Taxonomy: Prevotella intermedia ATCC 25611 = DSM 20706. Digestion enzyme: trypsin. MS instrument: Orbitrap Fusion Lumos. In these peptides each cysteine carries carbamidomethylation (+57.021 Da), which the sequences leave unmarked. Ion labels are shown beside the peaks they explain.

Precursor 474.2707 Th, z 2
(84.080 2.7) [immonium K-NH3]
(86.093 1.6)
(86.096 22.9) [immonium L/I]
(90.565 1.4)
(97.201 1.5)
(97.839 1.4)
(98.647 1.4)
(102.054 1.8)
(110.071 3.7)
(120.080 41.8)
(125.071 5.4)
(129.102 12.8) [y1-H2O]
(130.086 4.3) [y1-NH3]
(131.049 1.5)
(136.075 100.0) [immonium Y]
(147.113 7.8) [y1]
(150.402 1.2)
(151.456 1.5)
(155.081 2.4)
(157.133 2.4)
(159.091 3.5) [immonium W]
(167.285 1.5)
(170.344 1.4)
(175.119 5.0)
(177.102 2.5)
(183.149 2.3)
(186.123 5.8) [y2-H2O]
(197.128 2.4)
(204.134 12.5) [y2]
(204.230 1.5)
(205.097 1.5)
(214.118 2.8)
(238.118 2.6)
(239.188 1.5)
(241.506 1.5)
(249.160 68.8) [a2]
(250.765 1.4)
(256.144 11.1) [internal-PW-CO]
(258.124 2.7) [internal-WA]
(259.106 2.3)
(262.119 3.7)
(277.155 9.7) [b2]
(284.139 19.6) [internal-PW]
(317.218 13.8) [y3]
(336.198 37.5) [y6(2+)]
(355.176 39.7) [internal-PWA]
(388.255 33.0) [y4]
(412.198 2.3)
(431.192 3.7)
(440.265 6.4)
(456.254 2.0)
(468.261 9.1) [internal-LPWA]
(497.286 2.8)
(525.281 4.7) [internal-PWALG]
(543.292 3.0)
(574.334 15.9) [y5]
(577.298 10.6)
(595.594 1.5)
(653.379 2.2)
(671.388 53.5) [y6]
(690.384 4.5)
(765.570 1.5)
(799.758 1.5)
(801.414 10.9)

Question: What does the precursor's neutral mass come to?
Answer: First m/z − 1.00728, then × 2: 946.527 Da.

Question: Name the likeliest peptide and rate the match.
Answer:
1. YLPWALGK (0.99)

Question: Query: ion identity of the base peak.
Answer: The identity of the m/z 136.075 peak is immonium Y: the immonium ion of tyrosine.

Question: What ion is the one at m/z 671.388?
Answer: The m/z 671.388 peak is y6, meaning the last 6 residues (PWALGK), charge 1+.

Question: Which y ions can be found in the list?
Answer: y1, y2, y3, y4, y5 and y6.